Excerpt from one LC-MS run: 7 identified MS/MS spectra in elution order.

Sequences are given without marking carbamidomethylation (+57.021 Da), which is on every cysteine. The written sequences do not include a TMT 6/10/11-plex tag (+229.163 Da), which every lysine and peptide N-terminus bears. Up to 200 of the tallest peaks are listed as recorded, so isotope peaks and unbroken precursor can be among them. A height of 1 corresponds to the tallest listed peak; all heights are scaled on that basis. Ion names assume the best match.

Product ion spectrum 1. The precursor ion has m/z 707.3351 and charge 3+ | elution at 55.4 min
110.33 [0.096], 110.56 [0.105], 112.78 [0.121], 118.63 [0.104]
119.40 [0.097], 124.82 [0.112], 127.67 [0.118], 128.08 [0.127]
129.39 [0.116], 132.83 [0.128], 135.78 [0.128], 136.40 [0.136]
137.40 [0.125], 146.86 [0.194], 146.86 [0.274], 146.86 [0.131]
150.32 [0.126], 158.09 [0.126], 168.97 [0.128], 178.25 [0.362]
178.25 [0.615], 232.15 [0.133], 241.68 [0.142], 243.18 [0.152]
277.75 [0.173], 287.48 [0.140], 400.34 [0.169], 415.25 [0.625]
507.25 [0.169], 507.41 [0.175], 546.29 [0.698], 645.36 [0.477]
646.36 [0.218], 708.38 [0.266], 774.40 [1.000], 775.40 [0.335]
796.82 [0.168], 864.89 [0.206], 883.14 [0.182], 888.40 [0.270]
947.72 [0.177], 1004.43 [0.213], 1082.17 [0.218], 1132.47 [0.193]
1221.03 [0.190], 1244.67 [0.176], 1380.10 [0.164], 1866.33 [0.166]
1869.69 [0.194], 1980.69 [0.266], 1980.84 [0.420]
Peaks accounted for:
- 158.09: y1-NH3+
- 415.25: b2+
- 546.29: b3+
- 645.36: b4+
- 646.36: b4+ 13C
- 774.40: b5+
- 775.40: b5+ 13C
- 888.40: y7+
- 1132.47: y9+
First choice: GQMVEITEDCSSLHER
Estimated probability: 0.90
Order not shown by the fragments: G1-Q2, I6-T7, E8-D9, C10-R16

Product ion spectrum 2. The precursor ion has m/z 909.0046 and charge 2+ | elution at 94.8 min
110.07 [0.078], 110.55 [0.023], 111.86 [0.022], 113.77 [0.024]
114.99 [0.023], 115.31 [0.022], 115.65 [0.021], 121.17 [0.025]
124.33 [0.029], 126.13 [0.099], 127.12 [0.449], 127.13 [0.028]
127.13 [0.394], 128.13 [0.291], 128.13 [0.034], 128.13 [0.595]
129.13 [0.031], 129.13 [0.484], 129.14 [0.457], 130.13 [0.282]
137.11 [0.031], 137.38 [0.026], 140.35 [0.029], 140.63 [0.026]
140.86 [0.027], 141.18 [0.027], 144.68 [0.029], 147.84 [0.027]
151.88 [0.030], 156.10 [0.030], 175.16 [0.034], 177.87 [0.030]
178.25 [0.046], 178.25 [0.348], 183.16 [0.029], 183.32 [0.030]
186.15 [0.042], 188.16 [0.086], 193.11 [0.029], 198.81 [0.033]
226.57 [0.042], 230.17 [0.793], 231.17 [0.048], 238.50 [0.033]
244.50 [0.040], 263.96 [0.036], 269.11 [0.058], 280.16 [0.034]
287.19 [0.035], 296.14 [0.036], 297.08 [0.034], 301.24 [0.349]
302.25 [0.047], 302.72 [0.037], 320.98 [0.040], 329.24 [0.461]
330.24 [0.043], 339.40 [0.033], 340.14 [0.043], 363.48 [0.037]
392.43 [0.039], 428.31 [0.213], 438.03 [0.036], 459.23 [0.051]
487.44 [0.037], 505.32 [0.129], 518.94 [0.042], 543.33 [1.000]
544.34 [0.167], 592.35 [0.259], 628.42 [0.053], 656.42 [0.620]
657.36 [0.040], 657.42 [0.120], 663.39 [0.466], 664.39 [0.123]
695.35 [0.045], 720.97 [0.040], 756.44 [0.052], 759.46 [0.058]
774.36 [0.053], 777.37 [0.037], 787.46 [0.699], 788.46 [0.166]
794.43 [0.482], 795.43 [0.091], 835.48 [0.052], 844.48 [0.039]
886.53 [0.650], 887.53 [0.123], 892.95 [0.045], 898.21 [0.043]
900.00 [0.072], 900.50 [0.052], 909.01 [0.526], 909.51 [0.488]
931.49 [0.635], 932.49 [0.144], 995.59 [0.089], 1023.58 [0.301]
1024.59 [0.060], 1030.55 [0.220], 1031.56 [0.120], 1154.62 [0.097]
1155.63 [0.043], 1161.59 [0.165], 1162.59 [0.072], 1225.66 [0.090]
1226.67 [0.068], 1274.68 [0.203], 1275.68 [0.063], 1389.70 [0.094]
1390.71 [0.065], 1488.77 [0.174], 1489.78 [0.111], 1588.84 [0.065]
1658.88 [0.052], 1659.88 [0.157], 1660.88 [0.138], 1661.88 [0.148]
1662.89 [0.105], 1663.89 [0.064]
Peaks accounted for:
- 110.07: imm. H
- 126.13: reporter
- 127.12: reporter
- 127.13: reporter
- 127.13: reporter
- 128.13: reporter
- 128.13: reporter
- 128.13: reporter
- 129.13: reporter
- 129.13: reporter
- 129.14: reporter
- 130.13: reporter
- 230.17: intact tag
- 231.17: intact tag 13C
- 269.11: internal-HM
- 301.24: a1+
- 302.25: a1+ 13C
- 329.24: b1+
- 330.24: b1+ 13C
- 340.14: internal-HMA
- 428.31: b2+
- 459.23: internal-VDLM
- 505.32: y2+
- 543.33: b3+
- 544.34: b3+ 13C
- 592.35: y3+
- 628.42: a4+
- 656.42: b4+
- 657.42: b4+ 13C
- 663.39: y4+
- 664.39: y4+ 13C
- 695.35: y10++
- 759.46: a5+
- 787.46: b5+
- 788.46: b5+ 13C
- 794.43: y5+
- 795.43: y5+ 13C
- 835.48: b11++
- 886.53: b6+
- 887.53: b6+ 13C
- 900.00: p-H2O++
- 900.50: p-H2O++ 13C
- 909.01: p++
- 909.51: p++ 13C
- 931.49: y6+
- 932.49: y6+ 13C
- 995.59: a7+
- 1023.58: b7+
- 1024.59: b7+ 13C
- 1030.55: y7+
- 1031.56: y7+ 13C
- 1154.62: b8+
- 1155.63: b8+ 13C
- 1161.59: y8+
- 1162.59: y8+ 13C
- 1225.66: b9+
- 1226.67: b9+ 13C
- 1274.68: y9+
- 1275.68: y9+ 13C
- 1389.70: y10+
- 1390.71: y10+ 13C
- 1488.77: y11+
- 1489.78: y11+ 13C
First choice: VVDLMVHMASKE
Estimated probability: 0.99
Order not shown by the fragments: none

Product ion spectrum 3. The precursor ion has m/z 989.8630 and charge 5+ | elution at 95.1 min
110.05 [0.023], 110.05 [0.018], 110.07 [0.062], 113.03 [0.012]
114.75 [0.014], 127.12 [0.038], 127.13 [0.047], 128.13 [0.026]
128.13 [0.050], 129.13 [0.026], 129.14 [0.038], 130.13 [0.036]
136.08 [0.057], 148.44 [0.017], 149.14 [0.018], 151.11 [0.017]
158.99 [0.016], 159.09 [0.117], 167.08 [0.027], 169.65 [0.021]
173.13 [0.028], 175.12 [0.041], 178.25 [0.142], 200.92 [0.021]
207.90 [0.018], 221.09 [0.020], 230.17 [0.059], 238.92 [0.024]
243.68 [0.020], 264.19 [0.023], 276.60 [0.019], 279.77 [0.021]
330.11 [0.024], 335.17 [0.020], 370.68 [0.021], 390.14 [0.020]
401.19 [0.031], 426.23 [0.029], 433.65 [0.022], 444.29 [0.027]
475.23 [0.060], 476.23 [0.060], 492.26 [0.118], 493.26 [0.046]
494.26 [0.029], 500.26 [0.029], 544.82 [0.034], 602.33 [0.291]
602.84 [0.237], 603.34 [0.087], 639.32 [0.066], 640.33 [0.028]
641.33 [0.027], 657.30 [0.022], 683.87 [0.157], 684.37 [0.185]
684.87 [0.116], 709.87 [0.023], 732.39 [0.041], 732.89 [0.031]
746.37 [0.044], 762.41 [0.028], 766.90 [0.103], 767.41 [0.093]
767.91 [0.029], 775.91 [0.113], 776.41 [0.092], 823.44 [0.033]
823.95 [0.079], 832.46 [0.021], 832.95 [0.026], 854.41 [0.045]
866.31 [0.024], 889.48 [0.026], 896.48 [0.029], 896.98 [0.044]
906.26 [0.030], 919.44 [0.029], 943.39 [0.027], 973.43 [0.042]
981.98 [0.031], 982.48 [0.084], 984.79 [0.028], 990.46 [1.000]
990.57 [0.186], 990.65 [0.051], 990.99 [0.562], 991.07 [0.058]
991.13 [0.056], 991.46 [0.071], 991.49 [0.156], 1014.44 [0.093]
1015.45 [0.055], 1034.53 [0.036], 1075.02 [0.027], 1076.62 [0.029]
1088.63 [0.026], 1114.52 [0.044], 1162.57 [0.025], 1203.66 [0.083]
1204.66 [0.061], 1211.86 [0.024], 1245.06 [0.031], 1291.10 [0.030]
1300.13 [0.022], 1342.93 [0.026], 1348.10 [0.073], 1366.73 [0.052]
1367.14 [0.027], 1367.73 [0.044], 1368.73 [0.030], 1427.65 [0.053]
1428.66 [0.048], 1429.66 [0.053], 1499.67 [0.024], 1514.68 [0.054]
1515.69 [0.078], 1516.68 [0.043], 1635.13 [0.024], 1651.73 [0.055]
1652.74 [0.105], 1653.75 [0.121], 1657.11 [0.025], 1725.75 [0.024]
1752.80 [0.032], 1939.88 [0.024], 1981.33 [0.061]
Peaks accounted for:
- 110.07: imm. H
- 127.12: reporter
- 127.13: reporter
- 128.13: reporter
- 128.13: reporter
- 129.13: reporter
- 129.14: reporter
- 130.13: reporter
- 136.08: imm. Y
- 159.09: imm. W
- 175.12: y1+
- 221.09: internal-GY
- 230.17: intact tag
- 426.23: internal-PSLQ
- 475.23: y4-NH3+
- 492.26: y4+
- 493.26: y4+ 13C
- 494.26: y4+ 13C2
- 544.82: b6++
- 602.33: b7++
- 602.84: b7++ 13C
- 603.34: b7++ 13C2
- 639.32: y5+
- 640.33: y5+ 13C
- 683.87: b8++
- 684.37: b8++ 13C
- 684.87: b8++ 13C2
- 732.39: b9++
- 732.89: b9++ 13C
- 766.90: b10-H2O++
- 767.41: b10-H2O++ 13C
- 767.91: b10-H2O++ 13C2
- 775.91: b10++
- 776.41: b10++ 13C
- 823.44: b11-H2O++
- 832.46: b11++
- 832.95: b11++ 13C
- 854.41: y7+
- 896.48: b12++
- 896.98: b12++ 13C
- 1014.44: y8+
- 1015.45: y8+ 13C
- 1088.63: b6+
- 1203.66: b7+
- 1204.66: b7+ 13C
- 1366.73: b8+
- 1367.73: b8+ 13C
- 1368.73: b8+ 13C2
- 1427.65: y12+
- 1428.66: y12+ 13C
- 1429.66: y12+ 13C2
- 1514.68: y13+
- 1515.69: y13+ 13C
- 1516.68: y13+ 13C2
- 1651.73: y14+
- 1652.74: y14+ 13C
- 1653.75: y14+ 13C2
First choice: KGELSDDYPSLQAM[Oxidation]GWDGNEVGSFHVHSGAWVCSQFPGYR
Estimated probability: 0.90
Order not shown by the fragments: K1-D6, A13-V26, G29-V32, S34-Q35, P37-Y39

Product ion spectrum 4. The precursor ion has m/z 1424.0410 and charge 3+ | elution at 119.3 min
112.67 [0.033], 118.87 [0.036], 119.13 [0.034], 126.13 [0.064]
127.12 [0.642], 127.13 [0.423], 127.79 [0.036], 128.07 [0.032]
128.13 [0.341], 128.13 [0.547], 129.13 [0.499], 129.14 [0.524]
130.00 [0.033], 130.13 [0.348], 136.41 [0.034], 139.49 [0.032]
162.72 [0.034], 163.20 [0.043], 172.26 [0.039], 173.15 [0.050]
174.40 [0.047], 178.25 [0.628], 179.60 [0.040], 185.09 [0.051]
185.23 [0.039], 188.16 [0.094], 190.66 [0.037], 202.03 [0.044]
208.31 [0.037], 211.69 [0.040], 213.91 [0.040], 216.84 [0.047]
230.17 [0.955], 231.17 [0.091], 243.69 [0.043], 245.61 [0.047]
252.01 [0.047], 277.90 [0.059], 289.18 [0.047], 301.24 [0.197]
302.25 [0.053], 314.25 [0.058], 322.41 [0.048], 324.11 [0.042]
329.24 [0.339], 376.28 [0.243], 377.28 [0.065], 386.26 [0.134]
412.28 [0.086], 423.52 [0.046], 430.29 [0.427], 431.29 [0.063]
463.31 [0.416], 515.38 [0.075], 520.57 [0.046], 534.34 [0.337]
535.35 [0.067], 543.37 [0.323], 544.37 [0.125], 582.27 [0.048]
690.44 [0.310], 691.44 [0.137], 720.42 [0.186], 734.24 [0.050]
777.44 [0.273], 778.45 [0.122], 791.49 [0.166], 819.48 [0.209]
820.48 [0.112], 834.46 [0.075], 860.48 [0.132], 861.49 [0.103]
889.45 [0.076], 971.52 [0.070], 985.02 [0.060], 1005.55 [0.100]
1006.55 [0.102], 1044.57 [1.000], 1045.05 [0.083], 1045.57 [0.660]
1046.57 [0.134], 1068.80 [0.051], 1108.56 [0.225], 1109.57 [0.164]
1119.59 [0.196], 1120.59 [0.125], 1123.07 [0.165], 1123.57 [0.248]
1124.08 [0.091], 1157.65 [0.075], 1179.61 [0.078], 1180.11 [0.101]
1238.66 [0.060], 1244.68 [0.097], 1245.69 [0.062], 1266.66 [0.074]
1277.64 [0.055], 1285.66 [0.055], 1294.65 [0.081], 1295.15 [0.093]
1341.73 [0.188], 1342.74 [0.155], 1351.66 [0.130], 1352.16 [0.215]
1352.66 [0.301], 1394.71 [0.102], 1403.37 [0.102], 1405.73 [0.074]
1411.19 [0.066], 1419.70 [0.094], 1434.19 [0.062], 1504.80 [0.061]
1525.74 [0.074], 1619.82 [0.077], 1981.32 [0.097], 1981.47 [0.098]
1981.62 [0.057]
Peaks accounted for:
- 126.13: reporter
- 127.12: reporter
- 127.13: reporter
- 128.13: reporter
- 128.13: reporter
- 129.13: reporter
- 129.14: reporter
- 130.13: reporter
- 185.09: internal-PS
- 230.17: intact tag
- 231.17: intact tag 13C
- 301.24: a1+
- 302.25: a1+ 13C
- 329.24: b1+
- 376.28: y1+
- 377.28: y1+ 13C
- 412.28: b2-H2O+
- 430.29: b2+
- 431.29: b2+ 13C
- 463.31: y2+
- 515.38: a3+
- 534.34: y3+
- 535.35: y3+ 13C
- 543.37: b3+
- 544.37: b3+ 13C
- 690.44: b4+
- 691.44: b4+ 13C
- 720.42: y4+
- 777.44: y5+
- 778.45: y5+ 13C
- 791.49: a5+
- 819.48: b5+
- 820.48: b5+ 13C
- 860.48: y6-CH4SO+
- 861.49: y6-CH4SO+ 13C
- 985.02: b13++
- 1005.55: b7+
- 1006.55: b7+ 13C
- 1044.57: y8-CH4SO+
- 1045.57: y8-CH4SO+ 13C
- 1046.57: y8-CH4SO+ 13C2
- 1108.56: y8+
- 1109.57: y8+ 13C
- 1119.59: b8+
- 1120.59: b8+ 13C
- 1123.07: b15++
- 1123.57: b15++ 13C
- 1124.08: b15++ 13C2
- 1157.65: y9-CH4SO+
- 1179.61: b16++
- 1180.11: b16++ 13C
- 1238.66: a9+
- 1244.68: y10-CH4SO+
- 1245.69: y10-CH4SO+ 13C
- 1266.66: b9+
- 1341.73: y11-CH4SO+
- 1342.74: y11-CH4SO+ 13C
- 1351.66: b19++
- 1352.16: b19++ 13C
- 1352.66: b19++ 13C2
- 1394.71: b10+
- 1405.73: y11+
- 1504.80: y12-CH4SO+
- 1619.82: y13-CH4SO+
First choice: VTLFEGENFQGCKFELNDDYPSLPSM[Oxidation]GWASK
Estimated probability: 0.99
Order not shown by the fragments: G6-E7, G11-K13, F14-E15, N17-D19, P21-L23, P24-M26

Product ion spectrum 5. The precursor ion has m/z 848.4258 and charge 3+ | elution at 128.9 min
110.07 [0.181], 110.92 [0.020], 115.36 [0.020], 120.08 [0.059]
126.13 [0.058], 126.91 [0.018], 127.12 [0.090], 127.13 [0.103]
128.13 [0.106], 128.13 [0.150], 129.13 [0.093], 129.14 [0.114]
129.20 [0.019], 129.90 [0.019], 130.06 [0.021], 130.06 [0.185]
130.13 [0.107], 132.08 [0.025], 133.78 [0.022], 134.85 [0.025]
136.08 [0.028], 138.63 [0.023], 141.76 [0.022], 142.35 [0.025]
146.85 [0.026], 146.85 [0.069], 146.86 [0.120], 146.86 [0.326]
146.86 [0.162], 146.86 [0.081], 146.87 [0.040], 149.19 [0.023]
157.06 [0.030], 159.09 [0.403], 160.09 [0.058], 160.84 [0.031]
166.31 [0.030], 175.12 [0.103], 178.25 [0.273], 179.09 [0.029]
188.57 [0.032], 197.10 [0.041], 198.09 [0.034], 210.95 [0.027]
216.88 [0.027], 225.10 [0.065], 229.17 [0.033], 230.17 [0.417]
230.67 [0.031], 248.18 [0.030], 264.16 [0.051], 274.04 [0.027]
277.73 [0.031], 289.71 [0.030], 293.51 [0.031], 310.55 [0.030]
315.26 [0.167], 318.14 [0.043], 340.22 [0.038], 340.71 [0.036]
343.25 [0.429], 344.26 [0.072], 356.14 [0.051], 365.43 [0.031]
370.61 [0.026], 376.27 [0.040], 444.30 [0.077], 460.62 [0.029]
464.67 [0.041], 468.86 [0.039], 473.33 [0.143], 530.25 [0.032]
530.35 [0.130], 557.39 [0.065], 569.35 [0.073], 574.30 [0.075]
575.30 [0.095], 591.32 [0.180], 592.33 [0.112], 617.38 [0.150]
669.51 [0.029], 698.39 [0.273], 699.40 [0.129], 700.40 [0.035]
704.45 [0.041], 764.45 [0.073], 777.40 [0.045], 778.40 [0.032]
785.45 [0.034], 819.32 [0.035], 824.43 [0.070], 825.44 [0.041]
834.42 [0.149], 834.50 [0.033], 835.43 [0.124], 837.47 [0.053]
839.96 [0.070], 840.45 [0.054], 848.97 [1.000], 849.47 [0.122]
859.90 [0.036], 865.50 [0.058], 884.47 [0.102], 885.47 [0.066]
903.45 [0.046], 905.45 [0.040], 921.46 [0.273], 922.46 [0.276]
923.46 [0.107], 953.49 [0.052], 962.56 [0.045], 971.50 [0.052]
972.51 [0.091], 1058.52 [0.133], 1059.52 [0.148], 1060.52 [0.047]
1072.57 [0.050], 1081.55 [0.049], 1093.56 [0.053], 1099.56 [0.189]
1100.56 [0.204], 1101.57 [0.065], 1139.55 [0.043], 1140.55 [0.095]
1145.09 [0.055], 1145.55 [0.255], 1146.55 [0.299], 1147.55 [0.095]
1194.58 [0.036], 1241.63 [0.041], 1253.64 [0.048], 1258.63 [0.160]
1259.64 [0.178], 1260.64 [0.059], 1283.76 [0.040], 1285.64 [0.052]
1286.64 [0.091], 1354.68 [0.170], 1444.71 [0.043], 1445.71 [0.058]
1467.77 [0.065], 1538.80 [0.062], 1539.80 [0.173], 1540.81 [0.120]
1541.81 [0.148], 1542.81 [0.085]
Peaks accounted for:
- 110.07: imm. H
- 126.13: reporter
- 127.12: reporter
- 127.13: reporter
- 128.13: reporter
- 128.13: reporter
- 129.13: reporter
- 129.14: reporter
- 130.13: reporter
- 136.08: imm. Y
- 159.09: imm. W
- 160.09: imm. W 13C
- 175.12: y1+
- 230.17: intact tag
- 315.26: a1+
- 318.14: internal-PGY
- 343.25: b1+
- 344.26: b1+ 13C
- 356.14: internal-PEE
- 569.35: b3+
- 574.30: y5-NH3+
- 591.32: y5+
- 592.33: y5+ 13C
- 698.39: b4+
- 699.40: b4+ 13C
- 700.40: b4+ 13C2
- 777.40: y6+
- 778.40: y6+ 13C
- 834.42: y7+
- 835.43: y7+ 13C
- 884.47: b5+
- 885.47: b5+ 13C
- 903.45: y8-H2O+
- 921.46: y8+
- 922.46: y8+ 13C
- 923.46: y8+ 13C2
- 953.49: b6-H2O+
- 971.50: b6+
- 1058.52: y9+
- 1059.52: y9+ 13C
- 1060.52: y9+ 13C2
- 1081.55: b7-H2O+
- 1099.56: b7+
- 1100.56: b7+ 13C
- 1101.57: b7+ 13C2
- 1145.55: y10+
- 1146.55: y10+ 13C
- 1147.55: y10+ 13C2
- 1258.63: y11+
- 1259.64: y11+ 13C
- 1260.64: y11+ 13C2
- 1285.64: b8+
- 1444.71: y12+
- 1445.71: y12+ 13C
First choice: LPEEWSQWLSHSGWPGYVR
Estimated probability: 0.99
Order not shown by the fragments: P2-E3, P15-V18

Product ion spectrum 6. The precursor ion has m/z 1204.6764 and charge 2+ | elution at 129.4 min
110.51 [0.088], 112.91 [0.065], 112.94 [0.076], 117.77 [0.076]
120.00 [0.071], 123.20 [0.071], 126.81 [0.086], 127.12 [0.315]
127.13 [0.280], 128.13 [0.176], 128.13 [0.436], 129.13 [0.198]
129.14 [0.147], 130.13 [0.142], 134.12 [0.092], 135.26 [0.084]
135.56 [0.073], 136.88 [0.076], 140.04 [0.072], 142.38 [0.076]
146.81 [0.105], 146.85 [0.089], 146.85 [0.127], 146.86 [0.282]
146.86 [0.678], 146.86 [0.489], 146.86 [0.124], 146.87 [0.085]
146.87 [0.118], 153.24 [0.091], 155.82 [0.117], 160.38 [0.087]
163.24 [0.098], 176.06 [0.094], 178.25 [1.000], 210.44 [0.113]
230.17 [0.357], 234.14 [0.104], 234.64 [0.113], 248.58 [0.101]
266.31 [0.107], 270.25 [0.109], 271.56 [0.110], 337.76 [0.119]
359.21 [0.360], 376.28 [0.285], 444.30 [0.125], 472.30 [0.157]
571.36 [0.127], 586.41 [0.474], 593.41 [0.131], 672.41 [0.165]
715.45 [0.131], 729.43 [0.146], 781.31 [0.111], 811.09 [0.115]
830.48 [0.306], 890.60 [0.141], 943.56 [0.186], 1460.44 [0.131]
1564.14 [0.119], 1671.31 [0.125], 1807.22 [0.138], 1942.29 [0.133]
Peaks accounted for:
- 127.12: reporter
- 127.13: reporter
- 128.13: reporter
- 128.13: reporter
- 129.13: reporter
- 129.14: reporter
- 130.13: reporter
- 230.17: intact tag
- 359.21: b1+
- 376.28: y1+
- 444.30: a2+
- 472.30: b2+
- 571.36: b3+
- 586.41: y3+
- 672.41: b4+
- 715.45: y4+
- 729.43: b5+
- 830.48: b6+
- 943.56: b7+
First choice: ELVTGTLWNLSSYEPLK
Estimated probability: 0.99
Order not shown by the fragments: W8-Y13, P15-L16

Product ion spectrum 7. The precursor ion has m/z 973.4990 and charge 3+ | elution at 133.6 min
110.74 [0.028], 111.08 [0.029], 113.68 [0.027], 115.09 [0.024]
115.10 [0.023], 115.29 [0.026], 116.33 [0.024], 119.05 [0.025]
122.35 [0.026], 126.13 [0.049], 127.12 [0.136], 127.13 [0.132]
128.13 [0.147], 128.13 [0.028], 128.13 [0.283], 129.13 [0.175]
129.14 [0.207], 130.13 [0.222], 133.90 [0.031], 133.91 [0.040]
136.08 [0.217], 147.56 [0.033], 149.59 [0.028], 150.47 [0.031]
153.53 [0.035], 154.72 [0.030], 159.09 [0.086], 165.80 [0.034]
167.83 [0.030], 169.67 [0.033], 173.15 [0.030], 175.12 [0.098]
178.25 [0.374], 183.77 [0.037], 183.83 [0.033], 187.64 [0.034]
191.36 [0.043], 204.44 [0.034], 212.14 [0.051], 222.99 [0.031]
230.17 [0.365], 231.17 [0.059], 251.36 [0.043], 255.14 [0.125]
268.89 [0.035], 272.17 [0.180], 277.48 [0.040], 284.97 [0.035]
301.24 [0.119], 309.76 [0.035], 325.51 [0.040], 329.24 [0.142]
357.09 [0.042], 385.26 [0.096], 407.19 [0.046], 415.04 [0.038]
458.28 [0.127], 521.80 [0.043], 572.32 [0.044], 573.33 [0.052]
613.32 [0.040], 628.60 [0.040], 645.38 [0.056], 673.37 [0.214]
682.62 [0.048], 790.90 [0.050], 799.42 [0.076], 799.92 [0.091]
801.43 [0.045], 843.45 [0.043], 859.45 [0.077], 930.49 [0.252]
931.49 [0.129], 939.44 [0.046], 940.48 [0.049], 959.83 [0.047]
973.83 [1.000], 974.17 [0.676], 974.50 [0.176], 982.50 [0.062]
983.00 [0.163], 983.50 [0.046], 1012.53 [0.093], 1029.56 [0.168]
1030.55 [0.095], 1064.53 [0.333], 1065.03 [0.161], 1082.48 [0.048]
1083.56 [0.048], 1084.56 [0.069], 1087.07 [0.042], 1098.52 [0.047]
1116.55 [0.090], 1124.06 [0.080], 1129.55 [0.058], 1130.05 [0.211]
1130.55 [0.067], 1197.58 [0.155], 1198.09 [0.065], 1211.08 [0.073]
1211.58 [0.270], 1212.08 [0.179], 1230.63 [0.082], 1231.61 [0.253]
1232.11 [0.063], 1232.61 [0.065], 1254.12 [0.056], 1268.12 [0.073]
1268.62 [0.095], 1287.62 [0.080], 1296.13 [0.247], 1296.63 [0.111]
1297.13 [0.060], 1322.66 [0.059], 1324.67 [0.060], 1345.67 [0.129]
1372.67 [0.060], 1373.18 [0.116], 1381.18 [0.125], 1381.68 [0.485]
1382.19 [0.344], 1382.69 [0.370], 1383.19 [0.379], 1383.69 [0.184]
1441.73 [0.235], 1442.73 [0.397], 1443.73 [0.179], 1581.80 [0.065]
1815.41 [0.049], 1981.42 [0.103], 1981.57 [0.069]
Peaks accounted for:
- 126.13: reporter
- 127.12: reporter
- 127.13: reporter
- 128.13: reporter
- 128.13: reporter
- 128.13: reporter
- 129.13: reporter
- 129.14: reporter
- 130.13: reporter
- 136.08: imm. Y
- 159.09: imm. W
- 175.12: y1+
- 230.17: intact tag
- 231.17: intact tag 13C
- 255.14: y2-NH3+
- 272.17: y2+
- 301.24: a1+
- 329.24: b1+
- 385.26: y3+
- 458.28: b2+
- 572.32: b4+
- 645.38: a5+
- 673.37: b5+
- 790.90: y13-NH3++
- 799.42: y13++
- 799.92: y13++ 13C
- 859.45: b6+
- 930.49: b7+
- 931.49: b7+ 13C
- 982.50: b16++
- 1012.53: y8+
- 1029.56: b8+
- 1030.55: b8+ 13C
- 1083.56: y9+
- 1129.55: b18++
- 1211.08: b19++
- 1230.63: y10+
- 1441.73: y12+
- 1442.73: y12+ 13C
- 1443.73: y12+ 13C2
First choice: VEGGTWAVYERPNFAGYMYILPR
Estimated probability: 0.99
Order not shown by the fragments: Y9-E10, P12-N13, Y17-M18

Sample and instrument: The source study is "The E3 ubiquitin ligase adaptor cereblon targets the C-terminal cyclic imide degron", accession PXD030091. Species listed for the study: Homo sapiens and Bos taurus. Protease used: trypsin. Recorded with HCD fragmentation (instrument: Orbitrap Fusion Lumos).